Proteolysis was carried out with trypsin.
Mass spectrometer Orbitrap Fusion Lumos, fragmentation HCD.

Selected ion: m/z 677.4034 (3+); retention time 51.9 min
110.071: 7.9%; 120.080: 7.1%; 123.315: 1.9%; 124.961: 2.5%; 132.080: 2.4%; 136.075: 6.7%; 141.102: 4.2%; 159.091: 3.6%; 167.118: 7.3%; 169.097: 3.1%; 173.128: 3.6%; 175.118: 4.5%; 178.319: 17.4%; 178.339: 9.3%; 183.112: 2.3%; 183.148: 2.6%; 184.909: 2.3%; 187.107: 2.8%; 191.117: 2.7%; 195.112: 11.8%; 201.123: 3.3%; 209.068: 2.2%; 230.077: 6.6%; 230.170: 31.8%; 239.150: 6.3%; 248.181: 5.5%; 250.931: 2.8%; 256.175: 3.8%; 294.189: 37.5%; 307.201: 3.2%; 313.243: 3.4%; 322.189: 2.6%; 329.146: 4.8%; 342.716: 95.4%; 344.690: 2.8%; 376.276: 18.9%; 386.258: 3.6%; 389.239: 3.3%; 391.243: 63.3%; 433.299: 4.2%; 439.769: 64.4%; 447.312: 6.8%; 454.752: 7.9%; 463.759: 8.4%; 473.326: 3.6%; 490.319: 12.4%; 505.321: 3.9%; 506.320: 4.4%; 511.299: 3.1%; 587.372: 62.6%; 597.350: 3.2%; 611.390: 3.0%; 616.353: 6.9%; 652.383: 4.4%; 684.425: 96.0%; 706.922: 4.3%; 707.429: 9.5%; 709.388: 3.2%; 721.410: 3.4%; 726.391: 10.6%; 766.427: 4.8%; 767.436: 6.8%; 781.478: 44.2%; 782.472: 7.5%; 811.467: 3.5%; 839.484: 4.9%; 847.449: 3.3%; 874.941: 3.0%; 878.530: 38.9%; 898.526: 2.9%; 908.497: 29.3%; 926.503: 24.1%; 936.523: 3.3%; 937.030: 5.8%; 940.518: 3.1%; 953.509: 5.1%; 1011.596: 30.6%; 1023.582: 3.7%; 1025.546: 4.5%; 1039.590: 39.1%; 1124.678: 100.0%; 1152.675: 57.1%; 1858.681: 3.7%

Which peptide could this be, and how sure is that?
VRPASTGGLSLLPPPPGGK[TMT6plex]
ID confidence: 0.99
Alternatives: -

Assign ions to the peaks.
376.276  y1
433.299  y2
490.319  y3
587.372  y4
294.189  y4^2+
684.425  y5
342.716  y5^2+
781.478  y6
391.243  y6^2+
878.530  y7
439.769  y7^2+
256.175  b2
511.299  b5
726.391  b8
926.503  b10
463.759  b10^2+
1039.590  b11
1152.675  b12
239.150  b2-NH3
120.080  b2-NH3^2+
908.497  b10-H2O
454.752  b10-H2O^2+
1011.596  a11
1124.678  a12
141.102  int PA-CO
167.118  int PP-CO
169.097  int PA
173.128  int LS-CO
183.112  int LS-H2O
195.112  int PP
201.123  int LS
230.170  tag ion